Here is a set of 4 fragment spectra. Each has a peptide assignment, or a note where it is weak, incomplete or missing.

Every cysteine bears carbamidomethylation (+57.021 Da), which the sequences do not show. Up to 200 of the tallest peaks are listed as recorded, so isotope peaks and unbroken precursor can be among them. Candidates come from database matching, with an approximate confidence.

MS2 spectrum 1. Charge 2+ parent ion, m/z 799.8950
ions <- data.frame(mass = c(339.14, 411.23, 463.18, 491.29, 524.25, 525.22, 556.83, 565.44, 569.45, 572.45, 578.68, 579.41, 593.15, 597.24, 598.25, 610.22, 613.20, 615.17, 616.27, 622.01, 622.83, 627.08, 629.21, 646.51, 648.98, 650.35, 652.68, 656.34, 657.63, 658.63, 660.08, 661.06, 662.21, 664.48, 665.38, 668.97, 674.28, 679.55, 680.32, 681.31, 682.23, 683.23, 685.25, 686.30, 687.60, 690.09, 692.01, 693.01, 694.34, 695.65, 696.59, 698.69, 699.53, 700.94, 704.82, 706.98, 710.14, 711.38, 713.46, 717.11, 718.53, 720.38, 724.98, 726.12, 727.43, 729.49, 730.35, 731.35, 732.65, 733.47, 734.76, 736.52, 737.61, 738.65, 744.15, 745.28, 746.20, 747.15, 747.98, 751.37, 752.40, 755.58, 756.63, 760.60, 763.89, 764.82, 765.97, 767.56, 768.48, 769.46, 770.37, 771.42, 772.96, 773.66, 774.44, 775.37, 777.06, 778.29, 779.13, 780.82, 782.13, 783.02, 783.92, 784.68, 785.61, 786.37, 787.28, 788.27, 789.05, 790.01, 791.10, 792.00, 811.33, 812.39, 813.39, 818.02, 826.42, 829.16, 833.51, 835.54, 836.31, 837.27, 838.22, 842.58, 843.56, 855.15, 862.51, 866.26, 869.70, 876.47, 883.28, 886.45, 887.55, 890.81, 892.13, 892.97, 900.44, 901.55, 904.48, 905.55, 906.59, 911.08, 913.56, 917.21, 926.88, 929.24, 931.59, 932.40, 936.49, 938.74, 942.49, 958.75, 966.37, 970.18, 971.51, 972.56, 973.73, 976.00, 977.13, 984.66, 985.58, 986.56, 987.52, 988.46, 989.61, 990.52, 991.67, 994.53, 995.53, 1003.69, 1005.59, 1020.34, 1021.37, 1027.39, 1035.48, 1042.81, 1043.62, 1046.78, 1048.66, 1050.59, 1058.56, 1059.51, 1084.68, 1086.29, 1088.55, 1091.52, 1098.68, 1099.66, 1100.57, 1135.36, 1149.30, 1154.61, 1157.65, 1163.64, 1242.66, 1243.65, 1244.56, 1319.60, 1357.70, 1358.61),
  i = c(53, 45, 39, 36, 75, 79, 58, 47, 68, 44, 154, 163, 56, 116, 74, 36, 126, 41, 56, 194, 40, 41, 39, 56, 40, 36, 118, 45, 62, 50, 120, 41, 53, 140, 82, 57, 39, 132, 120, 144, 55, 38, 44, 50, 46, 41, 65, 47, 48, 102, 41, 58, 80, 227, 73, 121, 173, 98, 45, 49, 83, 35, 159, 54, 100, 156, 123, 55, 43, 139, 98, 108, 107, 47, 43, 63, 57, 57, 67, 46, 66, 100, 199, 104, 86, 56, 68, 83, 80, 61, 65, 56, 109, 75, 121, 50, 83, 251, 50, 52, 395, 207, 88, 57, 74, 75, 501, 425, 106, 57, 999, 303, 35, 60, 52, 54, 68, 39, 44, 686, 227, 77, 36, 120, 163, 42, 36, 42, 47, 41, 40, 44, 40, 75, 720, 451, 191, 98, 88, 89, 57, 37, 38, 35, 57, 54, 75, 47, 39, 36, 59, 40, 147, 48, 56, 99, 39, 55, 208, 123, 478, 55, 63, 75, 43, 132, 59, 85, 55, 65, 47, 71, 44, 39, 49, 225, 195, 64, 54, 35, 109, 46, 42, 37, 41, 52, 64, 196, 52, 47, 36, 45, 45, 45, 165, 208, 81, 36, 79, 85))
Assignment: QLDPSSALGNWEGPK [weak, 55%]
Precursor neutral mass: 1597.775 Da
Annotation:
- 339.14: b3-H2O
- 524.25: b5-NH3
- 610.22: b6-H2O
- 616.27: y5
- 622.01: y12^2+
- 679.55: y13^2+
- 681.31: b7-H2O
- 787.28: y7
- 791.10: precursor-H2O^2+
- 812.39: b8
- 900.44: y8
- 901.55: y8 13C
- 966.37: b10-NH3
- 971.51: y9
- 1058.56: y10
- 1059.51: y10 13C
- 1242.66: y12
- 1357.70: y13

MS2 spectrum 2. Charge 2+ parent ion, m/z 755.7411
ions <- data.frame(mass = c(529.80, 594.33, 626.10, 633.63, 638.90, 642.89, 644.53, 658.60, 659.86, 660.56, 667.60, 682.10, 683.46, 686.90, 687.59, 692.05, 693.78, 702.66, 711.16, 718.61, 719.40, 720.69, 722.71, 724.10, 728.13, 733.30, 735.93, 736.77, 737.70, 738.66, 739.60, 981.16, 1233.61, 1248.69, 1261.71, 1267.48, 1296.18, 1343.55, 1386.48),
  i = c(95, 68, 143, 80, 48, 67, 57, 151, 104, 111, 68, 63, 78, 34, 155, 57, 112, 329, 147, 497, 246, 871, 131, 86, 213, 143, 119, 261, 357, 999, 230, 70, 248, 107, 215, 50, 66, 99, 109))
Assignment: not identified
Precursor neutral mass: 1509.468 Da

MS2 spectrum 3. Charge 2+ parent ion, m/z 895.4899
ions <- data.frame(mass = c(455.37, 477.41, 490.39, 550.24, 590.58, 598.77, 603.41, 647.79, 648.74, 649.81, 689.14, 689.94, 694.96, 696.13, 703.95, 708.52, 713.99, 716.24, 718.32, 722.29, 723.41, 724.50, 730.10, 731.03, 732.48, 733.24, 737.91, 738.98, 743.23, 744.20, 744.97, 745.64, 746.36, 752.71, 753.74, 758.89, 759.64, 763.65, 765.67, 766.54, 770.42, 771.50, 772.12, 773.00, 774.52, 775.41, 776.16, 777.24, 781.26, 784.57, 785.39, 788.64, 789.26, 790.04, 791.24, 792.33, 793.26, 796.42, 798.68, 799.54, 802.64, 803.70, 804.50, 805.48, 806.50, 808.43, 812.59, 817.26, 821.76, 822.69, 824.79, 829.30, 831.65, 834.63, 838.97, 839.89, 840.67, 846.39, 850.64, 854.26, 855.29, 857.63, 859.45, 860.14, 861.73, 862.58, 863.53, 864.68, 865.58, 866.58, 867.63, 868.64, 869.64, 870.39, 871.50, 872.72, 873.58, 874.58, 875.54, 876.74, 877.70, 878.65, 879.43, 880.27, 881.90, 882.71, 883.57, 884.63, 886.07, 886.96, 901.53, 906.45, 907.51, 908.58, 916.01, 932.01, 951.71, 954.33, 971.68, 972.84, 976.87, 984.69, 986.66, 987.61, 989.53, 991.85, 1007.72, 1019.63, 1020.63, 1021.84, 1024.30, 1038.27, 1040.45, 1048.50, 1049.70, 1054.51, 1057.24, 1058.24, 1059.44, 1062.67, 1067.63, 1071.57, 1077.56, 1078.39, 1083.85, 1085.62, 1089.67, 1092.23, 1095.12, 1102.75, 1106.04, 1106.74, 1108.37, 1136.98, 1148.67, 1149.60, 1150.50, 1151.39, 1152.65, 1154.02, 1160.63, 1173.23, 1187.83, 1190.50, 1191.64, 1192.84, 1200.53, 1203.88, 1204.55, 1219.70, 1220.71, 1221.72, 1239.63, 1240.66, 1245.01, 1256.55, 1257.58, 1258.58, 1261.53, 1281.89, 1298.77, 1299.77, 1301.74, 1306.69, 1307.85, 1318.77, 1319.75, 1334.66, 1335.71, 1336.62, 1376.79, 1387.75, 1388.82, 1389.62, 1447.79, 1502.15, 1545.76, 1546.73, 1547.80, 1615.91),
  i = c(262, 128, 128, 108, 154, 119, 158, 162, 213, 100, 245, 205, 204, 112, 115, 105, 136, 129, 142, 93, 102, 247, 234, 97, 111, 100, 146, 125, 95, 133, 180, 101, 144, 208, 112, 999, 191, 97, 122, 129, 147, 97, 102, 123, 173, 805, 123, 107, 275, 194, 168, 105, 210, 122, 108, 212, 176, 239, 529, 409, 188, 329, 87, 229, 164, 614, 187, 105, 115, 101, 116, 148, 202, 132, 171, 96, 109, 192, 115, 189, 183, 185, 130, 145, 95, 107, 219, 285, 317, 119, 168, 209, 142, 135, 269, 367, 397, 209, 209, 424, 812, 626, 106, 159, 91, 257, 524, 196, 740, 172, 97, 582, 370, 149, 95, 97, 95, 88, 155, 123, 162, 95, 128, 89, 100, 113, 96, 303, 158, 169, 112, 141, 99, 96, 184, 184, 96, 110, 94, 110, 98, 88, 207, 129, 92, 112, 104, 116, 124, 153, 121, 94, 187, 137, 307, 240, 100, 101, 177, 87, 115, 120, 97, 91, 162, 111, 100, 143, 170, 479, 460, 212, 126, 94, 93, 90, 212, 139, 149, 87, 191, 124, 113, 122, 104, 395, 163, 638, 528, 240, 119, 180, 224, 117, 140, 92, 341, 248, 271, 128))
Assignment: no confident match
Precursor neutral mass: 1788.965 Da

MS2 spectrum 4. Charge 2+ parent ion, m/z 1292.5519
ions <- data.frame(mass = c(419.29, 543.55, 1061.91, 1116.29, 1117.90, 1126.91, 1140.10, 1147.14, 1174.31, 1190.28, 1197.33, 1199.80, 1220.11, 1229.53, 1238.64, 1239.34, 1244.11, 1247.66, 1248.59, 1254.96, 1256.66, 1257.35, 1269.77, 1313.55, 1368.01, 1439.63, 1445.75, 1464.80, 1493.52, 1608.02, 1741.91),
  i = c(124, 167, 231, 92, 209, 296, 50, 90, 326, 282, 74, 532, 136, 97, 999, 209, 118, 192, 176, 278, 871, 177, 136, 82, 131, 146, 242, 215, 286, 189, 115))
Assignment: no confident match
Precursor neutral mass: 2583.089 Da

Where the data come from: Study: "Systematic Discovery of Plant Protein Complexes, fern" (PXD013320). The biological material was derived from Ceratopteris richardii. The sample was digested using trypsin. Instrument for these spectra: Orbitrap Fusion. Fragment m/z values are accurate only to about 0.5.